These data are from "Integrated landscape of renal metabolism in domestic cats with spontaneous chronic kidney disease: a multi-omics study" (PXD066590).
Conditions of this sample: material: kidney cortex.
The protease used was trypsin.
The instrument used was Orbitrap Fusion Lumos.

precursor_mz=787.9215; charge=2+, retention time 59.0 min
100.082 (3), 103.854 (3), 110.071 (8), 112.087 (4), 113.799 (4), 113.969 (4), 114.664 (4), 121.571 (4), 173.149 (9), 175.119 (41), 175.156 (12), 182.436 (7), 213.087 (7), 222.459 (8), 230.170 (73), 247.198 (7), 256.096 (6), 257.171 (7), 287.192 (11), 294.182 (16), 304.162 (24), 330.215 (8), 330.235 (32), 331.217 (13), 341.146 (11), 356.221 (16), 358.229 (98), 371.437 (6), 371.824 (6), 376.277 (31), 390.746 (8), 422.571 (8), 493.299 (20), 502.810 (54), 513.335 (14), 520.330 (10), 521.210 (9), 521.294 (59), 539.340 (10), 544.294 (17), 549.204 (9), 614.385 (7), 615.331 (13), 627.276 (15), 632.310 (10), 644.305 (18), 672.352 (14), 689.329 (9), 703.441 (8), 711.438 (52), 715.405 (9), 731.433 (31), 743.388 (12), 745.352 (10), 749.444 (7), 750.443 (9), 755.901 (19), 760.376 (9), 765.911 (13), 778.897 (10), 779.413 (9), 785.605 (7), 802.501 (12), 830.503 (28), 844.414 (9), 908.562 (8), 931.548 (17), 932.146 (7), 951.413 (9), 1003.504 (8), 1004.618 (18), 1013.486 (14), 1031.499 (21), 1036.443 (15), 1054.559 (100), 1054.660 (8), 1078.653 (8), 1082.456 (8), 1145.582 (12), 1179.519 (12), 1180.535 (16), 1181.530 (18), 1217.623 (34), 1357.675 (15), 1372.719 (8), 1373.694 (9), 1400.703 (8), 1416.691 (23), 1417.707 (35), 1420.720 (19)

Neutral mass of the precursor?
A neutral mass of 1573.828 Da follows from (m/z − 1.00728) × 2.

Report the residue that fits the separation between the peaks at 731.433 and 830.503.
Observed difference: 99.070. Matching residue: valine (V). Residue mass: 99.068.

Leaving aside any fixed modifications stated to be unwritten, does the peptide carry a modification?
Yes, this peptide has a TMT 6/10/11-plex tag on the N-terminus.

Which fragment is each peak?
- 175.12: y1 +R
- 304.16: y2 +E
- 644.31: y5 +PNE
- 745.35: y6 +T
- 844.41: y7 +V
- 1054.56: y9 +PL
- 1217.62: y10 +Y
- 358.23: b1 +(tmt)-Q
- 521.29: b2 +Y
- 731.43: b4 +PL
- 830.50: b5 +V
- 931.55: b6 +T
- 627.28: y5-NH3
- 330.24: a1
- 493.30: a2
- 703.44: a4
- 802.50: a5
- 779.41: parent-NH3++
- 341.15: int(PNE)
- 112.09: R-NH3 immonium
- 230.17: tag ion

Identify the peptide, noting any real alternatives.
(tmt)-QYPLVTPNEER
Match probability: 99%

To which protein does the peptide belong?
Coatomer subunit beta' (COPB2, A0ABI7XSD1), residues 823 to 833.